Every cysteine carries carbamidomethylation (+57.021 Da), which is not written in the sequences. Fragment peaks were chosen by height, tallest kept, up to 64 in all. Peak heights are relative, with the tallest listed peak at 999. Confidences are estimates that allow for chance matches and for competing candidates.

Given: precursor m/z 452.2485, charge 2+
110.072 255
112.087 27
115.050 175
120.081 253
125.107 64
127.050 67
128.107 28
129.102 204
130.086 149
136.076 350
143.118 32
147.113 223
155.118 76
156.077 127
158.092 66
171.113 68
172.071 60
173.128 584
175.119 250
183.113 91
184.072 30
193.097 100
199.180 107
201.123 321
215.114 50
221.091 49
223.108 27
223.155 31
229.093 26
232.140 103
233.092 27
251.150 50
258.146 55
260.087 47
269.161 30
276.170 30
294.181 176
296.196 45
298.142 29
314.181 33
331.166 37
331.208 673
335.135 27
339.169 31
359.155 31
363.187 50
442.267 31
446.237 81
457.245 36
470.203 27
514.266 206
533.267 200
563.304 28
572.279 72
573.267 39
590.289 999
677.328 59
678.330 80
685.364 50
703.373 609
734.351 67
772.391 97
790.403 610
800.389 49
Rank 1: LSLGSDVGR, 99%
Mods: none | Chemical formula: C37H66N12O14 | Monoisotopic mass: 902.4821 Da | Error: +0.3 ppm | Bonds covered: 8 of 8 | Observed mass: 902.482 Da | Stretches of unproven order: none
Peaks accounted for: 590.289 y6+ | 331.208 y3+ | 790.403 y8+ | 703.373 y7+ | 173.128 a2+ | 201.123 b2+ | 175.119 y1+ | 533.267 y5+ | 232.140 y2+ | 772.391 y8-H2O+ | 183.113 b2-H2O+ | 446.237 y4+ | 572.279 y6-H2O+ | 171.113 internal LG | 158.092 y1-NH3+ | 258.146 internal SLG | 215.114 y2-NH3+ | 685.364 y7-H2O+ | 260.087 internal GSD | 296.196 b3-H2O+ | 573.267 y6-NH3+ | 314.181 y3-NH3+ | 143.118 internal LG-CO | 359.155 internal GSDV | 112.087 imm. R-NH3

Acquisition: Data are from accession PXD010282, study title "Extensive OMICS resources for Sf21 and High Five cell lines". The study's record names Spodoptera frugiperda and Trichoplusia ni. Sample details: strain: Sf21; material: cells; extract: tryptic peptides, high pH reversed-phase prefractionated; method: MaxQuant Andromeda peak list, HCD FTMS. Digestion: trypsin. Multiply charged fragments may be listed at their singly charged m/z, since the data were charge-deconvoluted.